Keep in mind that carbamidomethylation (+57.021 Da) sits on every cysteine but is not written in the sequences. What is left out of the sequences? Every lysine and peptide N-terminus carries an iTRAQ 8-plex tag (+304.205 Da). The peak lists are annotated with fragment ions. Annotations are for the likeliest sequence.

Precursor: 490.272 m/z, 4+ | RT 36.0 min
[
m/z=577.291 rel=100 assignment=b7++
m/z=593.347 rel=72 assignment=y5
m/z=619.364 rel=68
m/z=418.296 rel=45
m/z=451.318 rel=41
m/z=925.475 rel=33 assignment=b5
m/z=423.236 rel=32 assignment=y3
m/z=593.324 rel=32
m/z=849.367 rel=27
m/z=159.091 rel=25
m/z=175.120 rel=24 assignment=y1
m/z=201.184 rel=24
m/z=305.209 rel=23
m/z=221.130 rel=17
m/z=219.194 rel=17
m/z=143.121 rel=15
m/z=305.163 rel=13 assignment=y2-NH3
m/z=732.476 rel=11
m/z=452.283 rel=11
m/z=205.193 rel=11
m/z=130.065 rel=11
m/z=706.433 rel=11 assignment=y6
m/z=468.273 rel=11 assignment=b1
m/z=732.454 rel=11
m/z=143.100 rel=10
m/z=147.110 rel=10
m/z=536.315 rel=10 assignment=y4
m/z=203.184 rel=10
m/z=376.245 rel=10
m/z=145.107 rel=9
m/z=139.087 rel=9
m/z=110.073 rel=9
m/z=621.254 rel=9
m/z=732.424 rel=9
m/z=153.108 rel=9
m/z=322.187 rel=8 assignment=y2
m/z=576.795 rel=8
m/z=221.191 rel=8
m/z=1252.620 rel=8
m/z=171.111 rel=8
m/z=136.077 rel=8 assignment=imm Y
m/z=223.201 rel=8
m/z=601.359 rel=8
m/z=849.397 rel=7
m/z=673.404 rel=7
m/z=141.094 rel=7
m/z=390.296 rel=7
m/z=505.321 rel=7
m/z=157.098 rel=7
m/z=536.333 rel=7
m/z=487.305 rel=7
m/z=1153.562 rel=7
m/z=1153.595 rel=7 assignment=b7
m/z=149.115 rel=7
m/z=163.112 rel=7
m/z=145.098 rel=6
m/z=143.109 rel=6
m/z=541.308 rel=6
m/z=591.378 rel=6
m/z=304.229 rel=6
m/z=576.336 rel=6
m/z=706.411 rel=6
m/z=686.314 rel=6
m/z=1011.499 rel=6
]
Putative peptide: YGREDLDVLGLTFR
Assignment confidence: 99%
Mods: only the fixed ones
Formula: C81[13C]7H140N23[15N]O26
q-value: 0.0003
From protein: Beta-arrestin-1 (ARRB1, A0ABI8A6F0)
Protein positions: 75-88
Organism: Felis catus
Stretches of unproven order: G2-D5, L6-D7

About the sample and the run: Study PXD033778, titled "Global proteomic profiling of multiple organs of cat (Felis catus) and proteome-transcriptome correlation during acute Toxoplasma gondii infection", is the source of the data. Sample species: Felis catus. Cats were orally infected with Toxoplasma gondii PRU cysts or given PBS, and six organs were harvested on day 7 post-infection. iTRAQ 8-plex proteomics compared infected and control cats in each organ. Sample conditions: time: 7 days post-infection. Digestion was done with trypsin. Measurements were performed with TripleTOF 5600 as the instrument.